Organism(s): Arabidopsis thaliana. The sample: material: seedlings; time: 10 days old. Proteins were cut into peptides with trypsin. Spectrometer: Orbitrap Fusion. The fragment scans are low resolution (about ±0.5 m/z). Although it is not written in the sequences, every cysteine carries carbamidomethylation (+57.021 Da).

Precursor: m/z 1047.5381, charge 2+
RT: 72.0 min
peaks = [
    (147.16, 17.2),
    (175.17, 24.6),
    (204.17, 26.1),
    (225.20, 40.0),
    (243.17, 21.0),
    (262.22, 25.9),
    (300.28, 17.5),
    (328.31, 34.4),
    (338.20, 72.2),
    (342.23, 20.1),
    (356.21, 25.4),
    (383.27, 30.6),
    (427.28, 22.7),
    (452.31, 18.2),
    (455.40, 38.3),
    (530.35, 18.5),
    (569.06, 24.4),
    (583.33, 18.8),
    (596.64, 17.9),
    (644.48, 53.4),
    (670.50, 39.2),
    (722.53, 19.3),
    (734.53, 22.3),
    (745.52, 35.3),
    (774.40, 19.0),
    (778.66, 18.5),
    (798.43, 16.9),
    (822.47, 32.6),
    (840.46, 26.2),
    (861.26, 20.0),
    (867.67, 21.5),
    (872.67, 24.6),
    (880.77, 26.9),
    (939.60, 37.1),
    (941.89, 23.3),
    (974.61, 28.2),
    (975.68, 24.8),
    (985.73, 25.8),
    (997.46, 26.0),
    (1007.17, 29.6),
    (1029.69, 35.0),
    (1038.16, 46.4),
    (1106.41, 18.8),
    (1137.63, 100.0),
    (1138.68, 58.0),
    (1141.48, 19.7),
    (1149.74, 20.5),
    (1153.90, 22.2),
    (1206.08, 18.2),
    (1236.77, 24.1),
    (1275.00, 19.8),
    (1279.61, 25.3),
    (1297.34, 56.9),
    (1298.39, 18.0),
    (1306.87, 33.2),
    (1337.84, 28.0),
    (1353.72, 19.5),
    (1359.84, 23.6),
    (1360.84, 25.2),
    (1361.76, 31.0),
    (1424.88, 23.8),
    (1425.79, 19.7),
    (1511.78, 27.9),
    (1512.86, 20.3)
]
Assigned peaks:
| m/z | ion |
|---|---|
| 147.16 | y_1 +K |
| 262.22 | y_2 +D |
| 644.48 | y_6 |
| 745.52 | y_7 +T |
| 974.61 | y_9 +ND |
| 1137.63 | y_10 +Y |
| 1236.77 | y_11 +V |
| 1337.84 | y_12 +T |
| 1424.88 | y_13 +S |
| 1511.78 | y_14 +S |
| 243.17 | b_2 +(+42.01)-VT |
| 356.21 | b_3 +I |
| 455.40 | b_4 +V |
| 583.33 | b_5 +Q |
| 670.50 | b_6 +S |
| 530.35 | y_5-NH3 |
| 225.20 | b_2-H2O |
| 840.46 | b_8-H2O |
| 939.60 | b_9-H2O |
| 328.31 | a_3 |
| 1038.16 | parent-H2O^2 |
| 1138.68 | y_10 M+1 |
| 1425.79 | y_13 M+1 |
| 1512.86 | y_14 M+1 |
Best candidate: (+42.01)-VTIVQSSTVYNDTPATIDK
Match probability: 65%
Competing matches: (+42.01)-VTIVQSSTVYNDTPATLDK, probability 20%
These differ only by I and L, which have the same mass.